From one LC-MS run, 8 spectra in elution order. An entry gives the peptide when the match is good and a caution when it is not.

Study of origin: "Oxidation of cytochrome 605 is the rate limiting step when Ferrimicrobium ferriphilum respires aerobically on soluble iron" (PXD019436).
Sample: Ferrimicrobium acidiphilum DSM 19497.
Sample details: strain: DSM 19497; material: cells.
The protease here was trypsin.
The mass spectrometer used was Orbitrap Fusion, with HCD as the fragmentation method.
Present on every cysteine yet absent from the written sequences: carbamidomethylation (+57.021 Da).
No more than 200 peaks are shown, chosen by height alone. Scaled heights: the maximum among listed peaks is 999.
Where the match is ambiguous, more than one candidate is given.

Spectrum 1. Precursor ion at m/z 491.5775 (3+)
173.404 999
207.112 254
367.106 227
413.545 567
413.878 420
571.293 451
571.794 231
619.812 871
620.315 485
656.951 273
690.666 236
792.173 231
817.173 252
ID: SFPHFRPYHER
Probability correct: 0.60
Ions assigned:
| m/z | ion |
|---|---|
| 207.112 | a2 |
| 413.545 | y9³⁺ |
| 413.878 | y9³⁺ isotope |
| 571.293 | y8²⁺ |
| 571.794 | y8²⁺ isotope |
| 619.812 | y9²⁺ |
| 620.315 | y9²⁺ isotope |

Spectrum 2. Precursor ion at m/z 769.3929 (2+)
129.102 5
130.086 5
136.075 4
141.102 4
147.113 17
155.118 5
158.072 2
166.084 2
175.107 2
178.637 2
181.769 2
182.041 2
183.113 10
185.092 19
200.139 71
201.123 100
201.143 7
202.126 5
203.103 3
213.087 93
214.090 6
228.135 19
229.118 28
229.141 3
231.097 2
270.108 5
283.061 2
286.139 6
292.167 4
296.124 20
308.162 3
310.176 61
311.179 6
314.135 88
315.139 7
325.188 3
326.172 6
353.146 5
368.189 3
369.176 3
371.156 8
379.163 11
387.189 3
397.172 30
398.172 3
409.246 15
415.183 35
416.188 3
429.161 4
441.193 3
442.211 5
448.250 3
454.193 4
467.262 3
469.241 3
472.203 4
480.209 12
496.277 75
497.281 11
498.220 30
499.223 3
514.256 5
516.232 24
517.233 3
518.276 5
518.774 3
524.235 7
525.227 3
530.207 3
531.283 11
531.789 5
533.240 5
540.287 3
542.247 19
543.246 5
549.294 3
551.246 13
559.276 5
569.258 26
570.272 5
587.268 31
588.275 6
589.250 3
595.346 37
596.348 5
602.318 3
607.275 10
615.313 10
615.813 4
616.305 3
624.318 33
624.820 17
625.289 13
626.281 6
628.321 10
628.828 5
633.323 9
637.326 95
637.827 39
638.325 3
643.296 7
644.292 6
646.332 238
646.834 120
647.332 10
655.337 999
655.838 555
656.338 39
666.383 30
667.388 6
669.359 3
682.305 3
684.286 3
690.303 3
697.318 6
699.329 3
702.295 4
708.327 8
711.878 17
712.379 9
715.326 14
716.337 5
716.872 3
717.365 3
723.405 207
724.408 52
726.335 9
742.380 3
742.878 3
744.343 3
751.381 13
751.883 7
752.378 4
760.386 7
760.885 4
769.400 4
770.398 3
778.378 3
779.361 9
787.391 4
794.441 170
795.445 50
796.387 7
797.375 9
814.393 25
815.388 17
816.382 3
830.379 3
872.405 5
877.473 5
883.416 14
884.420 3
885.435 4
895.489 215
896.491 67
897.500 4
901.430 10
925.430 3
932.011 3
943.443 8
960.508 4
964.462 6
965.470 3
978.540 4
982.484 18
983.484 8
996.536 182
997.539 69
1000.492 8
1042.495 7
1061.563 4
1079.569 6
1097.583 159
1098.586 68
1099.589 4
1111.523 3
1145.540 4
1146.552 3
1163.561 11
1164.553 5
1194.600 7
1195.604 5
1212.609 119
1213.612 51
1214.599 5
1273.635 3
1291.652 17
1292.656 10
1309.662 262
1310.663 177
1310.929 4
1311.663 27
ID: no confident match

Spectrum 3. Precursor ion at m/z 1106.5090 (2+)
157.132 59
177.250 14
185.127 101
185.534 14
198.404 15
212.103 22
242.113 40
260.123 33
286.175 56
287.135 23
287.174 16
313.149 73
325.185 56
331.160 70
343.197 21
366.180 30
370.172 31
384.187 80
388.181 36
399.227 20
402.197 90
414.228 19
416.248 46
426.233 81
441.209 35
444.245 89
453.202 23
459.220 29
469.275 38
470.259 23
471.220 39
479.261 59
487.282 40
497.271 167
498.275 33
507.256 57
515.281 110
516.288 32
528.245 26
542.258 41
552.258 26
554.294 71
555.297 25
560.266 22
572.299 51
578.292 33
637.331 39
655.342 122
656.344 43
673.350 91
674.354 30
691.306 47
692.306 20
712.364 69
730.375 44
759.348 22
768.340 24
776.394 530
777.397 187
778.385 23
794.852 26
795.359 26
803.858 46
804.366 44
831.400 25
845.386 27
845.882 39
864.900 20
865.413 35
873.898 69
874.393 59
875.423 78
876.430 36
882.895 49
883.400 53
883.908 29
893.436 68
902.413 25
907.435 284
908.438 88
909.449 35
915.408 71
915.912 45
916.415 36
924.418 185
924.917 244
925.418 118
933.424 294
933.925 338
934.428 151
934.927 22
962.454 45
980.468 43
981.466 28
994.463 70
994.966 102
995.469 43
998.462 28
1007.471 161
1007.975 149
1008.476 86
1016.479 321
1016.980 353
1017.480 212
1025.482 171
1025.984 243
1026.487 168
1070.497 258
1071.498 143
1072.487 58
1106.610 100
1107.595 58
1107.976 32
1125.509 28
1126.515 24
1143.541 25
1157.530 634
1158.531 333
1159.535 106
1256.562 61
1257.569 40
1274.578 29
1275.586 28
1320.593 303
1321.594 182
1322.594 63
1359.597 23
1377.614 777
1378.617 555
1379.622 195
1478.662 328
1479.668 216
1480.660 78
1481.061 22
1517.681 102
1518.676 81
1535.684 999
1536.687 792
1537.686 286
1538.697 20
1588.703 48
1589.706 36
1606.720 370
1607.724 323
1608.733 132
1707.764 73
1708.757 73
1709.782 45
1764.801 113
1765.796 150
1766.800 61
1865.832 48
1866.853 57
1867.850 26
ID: unassigned

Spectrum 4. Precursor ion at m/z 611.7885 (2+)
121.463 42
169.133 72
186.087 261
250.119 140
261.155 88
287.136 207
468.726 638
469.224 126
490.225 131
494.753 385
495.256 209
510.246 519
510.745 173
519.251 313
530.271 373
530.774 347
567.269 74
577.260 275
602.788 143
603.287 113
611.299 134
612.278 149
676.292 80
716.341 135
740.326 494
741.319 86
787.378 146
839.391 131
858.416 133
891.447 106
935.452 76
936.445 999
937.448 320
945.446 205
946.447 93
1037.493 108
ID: no peptide assigned

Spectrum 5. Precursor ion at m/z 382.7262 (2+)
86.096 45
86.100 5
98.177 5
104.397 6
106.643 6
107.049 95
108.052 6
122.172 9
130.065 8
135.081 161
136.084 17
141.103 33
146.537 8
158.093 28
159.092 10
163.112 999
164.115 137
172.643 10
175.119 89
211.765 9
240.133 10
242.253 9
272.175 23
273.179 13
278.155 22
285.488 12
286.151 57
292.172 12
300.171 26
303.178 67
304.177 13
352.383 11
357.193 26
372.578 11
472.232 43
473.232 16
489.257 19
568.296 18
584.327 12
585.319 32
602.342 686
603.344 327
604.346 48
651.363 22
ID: no peptide assigned

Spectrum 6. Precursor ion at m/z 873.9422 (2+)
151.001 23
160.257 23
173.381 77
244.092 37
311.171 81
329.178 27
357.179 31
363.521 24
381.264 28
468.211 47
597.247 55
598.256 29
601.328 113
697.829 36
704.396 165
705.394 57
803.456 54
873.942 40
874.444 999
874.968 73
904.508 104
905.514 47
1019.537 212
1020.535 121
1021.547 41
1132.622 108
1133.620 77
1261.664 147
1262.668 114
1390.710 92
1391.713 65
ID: unassigned

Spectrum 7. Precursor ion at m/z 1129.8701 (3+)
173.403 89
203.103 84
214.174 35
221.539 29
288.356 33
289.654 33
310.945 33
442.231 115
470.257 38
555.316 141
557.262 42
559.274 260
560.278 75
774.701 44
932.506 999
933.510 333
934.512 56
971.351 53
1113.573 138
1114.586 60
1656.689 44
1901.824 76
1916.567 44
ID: no confident match

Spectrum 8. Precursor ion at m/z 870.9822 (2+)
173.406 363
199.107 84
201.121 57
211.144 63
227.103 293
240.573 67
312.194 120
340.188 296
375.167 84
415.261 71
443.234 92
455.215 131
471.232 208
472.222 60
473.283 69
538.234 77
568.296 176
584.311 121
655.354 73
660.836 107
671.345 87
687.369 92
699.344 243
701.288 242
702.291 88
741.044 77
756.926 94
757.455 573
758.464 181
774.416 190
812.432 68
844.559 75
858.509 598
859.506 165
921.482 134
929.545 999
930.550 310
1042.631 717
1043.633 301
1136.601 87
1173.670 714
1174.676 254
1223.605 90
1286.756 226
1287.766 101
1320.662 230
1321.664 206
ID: unknown